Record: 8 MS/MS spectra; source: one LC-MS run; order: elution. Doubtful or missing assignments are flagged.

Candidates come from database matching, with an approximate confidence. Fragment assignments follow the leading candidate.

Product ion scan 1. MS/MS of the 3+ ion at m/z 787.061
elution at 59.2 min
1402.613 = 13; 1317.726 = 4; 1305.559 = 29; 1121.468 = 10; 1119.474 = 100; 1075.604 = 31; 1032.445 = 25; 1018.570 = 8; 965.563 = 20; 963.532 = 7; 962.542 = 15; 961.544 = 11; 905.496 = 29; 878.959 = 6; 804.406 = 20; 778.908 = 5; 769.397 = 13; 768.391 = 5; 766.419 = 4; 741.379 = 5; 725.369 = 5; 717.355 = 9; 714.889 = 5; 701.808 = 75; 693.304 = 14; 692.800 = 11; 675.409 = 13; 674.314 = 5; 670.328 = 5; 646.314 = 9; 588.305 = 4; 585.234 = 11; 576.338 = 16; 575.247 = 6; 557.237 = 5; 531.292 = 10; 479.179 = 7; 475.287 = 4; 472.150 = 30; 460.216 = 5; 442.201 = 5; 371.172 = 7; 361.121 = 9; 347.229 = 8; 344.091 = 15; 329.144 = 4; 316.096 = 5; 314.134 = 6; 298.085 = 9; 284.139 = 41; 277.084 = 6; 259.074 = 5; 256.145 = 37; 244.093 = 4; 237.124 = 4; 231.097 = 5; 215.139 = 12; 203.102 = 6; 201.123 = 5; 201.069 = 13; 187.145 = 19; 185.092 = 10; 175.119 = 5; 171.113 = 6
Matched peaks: a1 (201.069) | a2 (316.096) | internal QAE (329.144) | b2 (344.091) | y3 (347.229) | b3 (472.150) | y4 (475.287) | a4 (557.237) | y5 (576.338) | b4 (585.234) | y6 (675.409) | y12-NH3 2+ (714.889) | y13-H2O 2+ (778.908) | y15-NH3 2+ (878.959) | y8 (905.496) | y9 (1018.570) | y10 (1075.604) | y11 (1317.726)
Likeliest peptide: C[+125.0477]DQLQAEQK[+114.0429]GLTEVTQSLK via the M+1 peak
Certainty: 0.90

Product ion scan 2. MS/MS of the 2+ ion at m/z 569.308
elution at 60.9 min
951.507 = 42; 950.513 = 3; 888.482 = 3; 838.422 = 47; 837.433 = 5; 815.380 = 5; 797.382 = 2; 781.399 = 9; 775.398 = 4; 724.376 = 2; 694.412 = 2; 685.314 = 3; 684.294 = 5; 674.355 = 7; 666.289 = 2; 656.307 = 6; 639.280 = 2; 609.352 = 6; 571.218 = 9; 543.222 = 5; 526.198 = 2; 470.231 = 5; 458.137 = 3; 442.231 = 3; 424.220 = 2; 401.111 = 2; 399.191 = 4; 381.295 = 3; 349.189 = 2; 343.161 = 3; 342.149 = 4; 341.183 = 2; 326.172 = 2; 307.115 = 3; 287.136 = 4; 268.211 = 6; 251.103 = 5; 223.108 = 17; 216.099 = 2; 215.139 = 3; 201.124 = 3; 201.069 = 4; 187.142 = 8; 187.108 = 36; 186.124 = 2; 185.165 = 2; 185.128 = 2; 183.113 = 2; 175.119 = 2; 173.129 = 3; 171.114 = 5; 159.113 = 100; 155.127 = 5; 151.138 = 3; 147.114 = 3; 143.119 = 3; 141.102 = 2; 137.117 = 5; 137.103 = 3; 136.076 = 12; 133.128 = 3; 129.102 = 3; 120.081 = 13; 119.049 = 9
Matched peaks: y1-H2O (137.117) | internal LG-CO (143.119) | y1 (155.127) | a2 (159.113) | internal LG (171.114) | b2 (187.108) | y2 (268.211) | internal C[+125.0477]L (342.149) | internal LGGD (343.161) | y3 (381.295) | internal GDC[+125.0477] (401.111) | internal GGDC[+125.0477] (458.137) | y4 (609.352) | y5 (724.376) | y6 (781.399) | y7 (838.422) | y8 (951.507)
Likeliest peptide: SVLGGDC[+125.0477]LLK[+8.0142]
Certainty: 0.90

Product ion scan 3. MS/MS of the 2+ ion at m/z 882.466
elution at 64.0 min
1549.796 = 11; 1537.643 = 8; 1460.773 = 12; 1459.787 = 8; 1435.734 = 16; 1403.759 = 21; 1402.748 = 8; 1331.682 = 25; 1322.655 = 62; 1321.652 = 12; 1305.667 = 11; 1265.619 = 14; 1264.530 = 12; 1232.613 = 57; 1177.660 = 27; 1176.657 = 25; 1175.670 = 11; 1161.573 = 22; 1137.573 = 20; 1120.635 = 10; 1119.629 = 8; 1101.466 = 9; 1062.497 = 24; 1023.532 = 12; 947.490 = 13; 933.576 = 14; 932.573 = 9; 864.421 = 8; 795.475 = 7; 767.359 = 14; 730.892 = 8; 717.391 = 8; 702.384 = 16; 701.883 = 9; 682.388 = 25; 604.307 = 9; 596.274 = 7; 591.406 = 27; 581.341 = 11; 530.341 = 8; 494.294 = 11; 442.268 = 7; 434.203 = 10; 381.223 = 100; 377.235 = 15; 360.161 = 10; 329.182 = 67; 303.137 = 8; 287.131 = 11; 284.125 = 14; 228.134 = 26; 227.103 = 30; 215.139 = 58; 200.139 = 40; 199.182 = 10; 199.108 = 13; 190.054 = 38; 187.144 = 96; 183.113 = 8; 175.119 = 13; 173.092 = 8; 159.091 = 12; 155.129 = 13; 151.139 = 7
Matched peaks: y1 (155.129) | a2 (187.144) | internal PE-CO (199.108) | internal LN-CO (200.139) | b2 (215.139) | internal PE (227.103) | internal LN (228.134) | b3 (329.182) | y3 (381.223) | b4 (442.268) | y5 (581.341) | y6 (682.388) | y7 (795.475) | y8 (1023.532) | y9 (1137.573) | y10 (1265.619) | y11 (1322.655) | y12 (1435.734) | y13 (1549.796)
Likeliest peptide: TLNLGQNC[+125.0477]ITSLPEK[+8.0142]
Certainty: 0.90

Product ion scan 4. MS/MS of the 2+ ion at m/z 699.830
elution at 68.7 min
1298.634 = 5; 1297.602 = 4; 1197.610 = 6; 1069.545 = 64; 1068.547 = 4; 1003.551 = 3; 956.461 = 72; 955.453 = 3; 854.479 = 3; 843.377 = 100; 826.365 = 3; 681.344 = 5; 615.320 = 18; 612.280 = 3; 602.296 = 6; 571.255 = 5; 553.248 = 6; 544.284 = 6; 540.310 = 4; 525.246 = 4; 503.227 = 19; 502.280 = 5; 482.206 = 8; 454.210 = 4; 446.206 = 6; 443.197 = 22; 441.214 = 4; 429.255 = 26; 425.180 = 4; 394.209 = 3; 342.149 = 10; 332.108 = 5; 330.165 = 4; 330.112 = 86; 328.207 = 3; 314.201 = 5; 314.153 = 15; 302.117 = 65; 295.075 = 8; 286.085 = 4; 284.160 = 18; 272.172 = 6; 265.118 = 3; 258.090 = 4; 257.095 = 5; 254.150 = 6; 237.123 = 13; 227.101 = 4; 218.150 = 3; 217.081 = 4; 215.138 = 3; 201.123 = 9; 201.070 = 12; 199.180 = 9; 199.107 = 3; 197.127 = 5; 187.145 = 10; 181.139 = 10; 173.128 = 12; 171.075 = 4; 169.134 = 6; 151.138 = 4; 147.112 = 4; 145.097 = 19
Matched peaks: y1 (181.139) | internal DT (217.081) | a2 (302.117) | internal C[+125.0477]L-CO (314.153) | y2 (328.207) | b2 (330.112) | internal C[+125.0477]L (342.149) | y3 (429.255) | b3 (443.197) | y4 (544.284) | y5 (615.320) | y6 (843.377) | y7 (956.461) | y8 (1069.545) | y9 (1297.602)
Likeliest peptide: TC[+125.0477]LIC[+125.0477]ADTFR[+6.0201]
Certainty: 0.90

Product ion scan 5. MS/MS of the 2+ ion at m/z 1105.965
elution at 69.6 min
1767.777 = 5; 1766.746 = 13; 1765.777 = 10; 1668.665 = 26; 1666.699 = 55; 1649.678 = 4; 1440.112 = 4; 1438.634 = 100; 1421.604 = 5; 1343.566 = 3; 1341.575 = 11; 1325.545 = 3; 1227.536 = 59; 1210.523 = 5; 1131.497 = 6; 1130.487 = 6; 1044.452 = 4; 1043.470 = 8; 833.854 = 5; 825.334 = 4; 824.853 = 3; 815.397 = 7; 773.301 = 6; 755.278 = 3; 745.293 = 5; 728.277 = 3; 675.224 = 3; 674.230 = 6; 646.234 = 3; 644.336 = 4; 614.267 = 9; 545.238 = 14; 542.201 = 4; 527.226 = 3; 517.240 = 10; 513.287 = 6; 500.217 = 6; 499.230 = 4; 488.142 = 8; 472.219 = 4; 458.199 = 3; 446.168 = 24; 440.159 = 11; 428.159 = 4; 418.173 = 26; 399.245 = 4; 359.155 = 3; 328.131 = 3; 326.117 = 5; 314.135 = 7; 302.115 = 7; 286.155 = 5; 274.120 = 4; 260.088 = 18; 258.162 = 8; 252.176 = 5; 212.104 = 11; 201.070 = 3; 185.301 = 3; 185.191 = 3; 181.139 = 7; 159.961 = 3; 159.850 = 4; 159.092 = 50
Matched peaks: imm W (159.092) | y1 (181.139) | internal PN (212.104) | y2 (252.176) | internal WV-CO (258.162) | b3 (260.088) | internal DW-CO (274.120) | internal WV (286.155) | internal DW (302.115) | internal C[+125.0477]P (326.117) | internal VC[+125.0477] (328.131) | y3 (399.245) | a4 (418.173) | b4-H2O (428.159) | internal C[+125.0477]PN (440.159) | b4 (446.168) | y4 (513.287) | a5 (517.240) | b5-H2O (527.226) | b5 (545.238) | y10 2+ (614.267) | y5 (644.336) | b6-H2O (755.278) | b6 (773.301) | y7 (815.397) | y13-H2O 2+ (824.853) | y13-NH3 2+ (825.334) | y13 2+ (833.854) | y8 (1043.470) | y9 (1130.487) | y9 iso1 (1131.497) | y10-NH3 (1210.523) | y10 (1227.536) | y11 (1341.575) | y12-NH3 (1421.604) | y12 (1438.634) | y13-NH3 (1649.678) | y13 (1666.699) | y14 (1765.777)
Likeliest peptide: SGDWVC[+125.0477]PNPSC[+125.0477]GNMNFAR[+6.0201]
Certainty: 0.90

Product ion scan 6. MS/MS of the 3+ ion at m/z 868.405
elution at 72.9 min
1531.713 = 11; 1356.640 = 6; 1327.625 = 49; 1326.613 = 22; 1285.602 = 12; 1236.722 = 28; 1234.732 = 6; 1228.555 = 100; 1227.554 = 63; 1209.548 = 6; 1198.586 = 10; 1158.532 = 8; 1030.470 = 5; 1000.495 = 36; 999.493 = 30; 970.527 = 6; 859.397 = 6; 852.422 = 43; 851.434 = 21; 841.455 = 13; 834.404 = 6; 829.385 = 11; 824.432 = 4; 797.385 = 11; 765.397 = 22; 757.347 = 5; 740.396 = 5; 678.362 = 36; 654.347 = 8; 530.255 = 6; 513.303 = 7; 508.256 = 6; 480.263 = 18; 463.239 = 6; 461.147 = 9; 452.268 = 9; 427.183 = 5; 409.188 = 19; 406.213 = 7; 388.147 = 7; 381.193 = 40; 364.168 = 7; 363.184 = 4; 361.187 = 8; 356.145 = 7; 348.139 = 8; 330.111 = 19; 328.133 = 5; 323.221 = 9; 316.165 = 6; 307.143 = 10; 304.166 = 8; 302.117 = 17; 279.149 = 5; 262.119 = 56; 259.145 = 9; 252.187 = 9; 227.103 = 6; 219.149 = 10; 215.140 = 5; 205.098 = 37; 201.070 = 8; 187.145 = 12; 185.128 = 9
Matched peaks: y1 (185.128) | a2 (302.117) | b2 (330.111) | b3 (461.147) | y4 (513.303) | y14-CH4SO 2+ (797.385) | y14 2+ (829.385) | b7 (859.397) | y8 (970.527) | y9 (1198.586) | y10 (1285.602) | y11 (1356.640)
Likeliest peptide: TC[+125.0477]MIATISPGM[+15.9949]ASC[+125.0477]ENTLNTLR[+10.0083]
Certainty: 0.75

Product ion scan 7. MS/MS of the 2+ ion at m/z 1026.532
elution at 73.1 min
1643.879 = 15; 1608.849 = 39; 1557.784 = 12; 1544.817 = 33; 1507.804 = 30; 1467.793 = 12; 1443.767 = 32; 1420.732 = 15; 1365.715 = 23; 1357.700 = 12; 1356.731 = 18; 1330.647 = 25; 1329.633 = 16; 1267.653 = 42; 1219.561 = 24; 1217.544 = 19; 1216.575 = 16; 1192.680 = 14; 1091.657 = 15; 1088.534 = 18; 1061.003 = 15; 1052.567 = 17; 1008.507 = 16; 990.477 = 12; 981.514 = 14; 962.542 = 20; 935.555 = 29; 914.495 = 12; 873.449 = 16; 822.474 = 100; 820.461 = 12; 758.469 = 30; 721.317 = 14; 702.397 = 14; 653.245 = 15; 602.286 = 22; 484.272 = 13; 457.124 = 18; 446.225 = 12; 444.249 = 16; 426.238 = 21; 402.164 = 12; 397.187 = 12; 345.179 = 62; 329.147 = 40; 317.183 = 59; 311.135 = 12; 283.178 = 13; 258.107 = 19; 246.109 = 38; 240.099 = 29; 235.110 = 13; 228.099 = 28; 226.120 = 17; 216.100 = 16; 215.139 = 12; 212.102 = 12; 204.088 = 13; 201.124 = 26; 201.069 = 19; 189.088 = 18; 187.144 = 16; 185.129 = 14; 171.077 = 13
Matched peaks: b2-H2O (171.077) | b2 (189.088) | b3-H2O (228.099) | b3 (246.109) | a4 (317.183) | b4 (345.179) | b5-H2O (426.238) | b5 (444.249) | y4 (484.272) | y7 (822.474) | y8 (935.555) | y10 (1091.657) | y11 (1192.680) | y12 (1420.732) | y13 (1507.804) | y14 (1608.849)
Likeliest peptide: TSGVVTSC[+125.0477]TGVLPQLSM[+15.9949]VK[+4.0251]
Certainty: 0.90

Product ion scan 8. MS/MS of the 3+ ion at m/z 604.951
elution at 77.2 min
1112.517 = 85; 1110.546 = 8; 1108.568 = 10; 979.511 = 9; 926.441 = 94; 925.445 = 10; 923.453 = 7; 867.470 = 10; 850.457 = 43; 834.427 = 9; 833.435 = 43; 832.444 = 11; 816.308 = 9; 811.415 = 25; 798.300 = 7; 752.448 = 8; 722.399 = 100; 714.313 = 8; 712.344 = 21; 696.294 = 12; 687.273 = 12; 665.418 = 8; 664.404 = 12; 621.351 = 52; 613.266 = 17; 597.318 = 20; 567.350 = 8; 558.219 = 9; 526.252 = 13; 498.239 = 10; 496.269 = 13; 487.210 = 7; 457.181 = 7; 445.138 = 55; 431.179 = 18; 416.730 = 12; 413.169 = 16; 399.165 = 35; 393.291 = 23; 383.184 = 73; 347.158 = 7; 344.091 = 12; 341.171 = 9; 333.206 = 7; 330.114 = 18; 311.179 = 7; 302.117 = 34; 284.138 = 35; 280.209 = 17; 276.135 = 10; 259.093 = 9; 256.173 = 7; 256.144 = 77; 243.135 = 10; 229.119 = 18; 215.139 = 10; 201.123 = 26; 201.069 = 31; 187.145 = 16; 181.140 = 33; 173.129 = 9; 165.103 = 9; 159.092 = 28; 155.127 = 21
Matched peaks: y1 (181.140) | y2 (280.209) | a2 (302.117) | y4 2+ (311.179) | b2 (330.114) | y3 (393.291) | y6-H2O 2+ (416.730) | b3 (445.138) | b4 (558.219) | y4 (621.351) | b5 (687.273) | y5 (722.399) | b6-H2O (798.300) | b6 (816.308) | y6-H2O (832.444) | y6-NH3 (833.435) | y6 (850.457) | y7-H2O (979.511) | y8-H2O (1108.568)
Likeliest peptide: TC[+125.0477]DLEEFQTC[+125.0477]LVR[+6.0201]
Certainty: 0.90

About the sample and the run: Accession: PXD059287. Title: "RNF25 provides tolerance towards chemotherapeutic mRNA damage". Organism: Homo sapiens. SILAC HAP1 lysates (RIPA, 500 mM NaCl, sonication) pooled 1:1:1, acetone precipitated, trypsin digested; diGly antibody or TiO2 enrichment, SCX fractionation, StageTips; nanoLC C18 55 cm, DDA top15 HCD on Orbitrap. Digestion enzyme: trypsin. Spectra were acquired by HCD fragmentation; the instrument was Q Exactive Plus.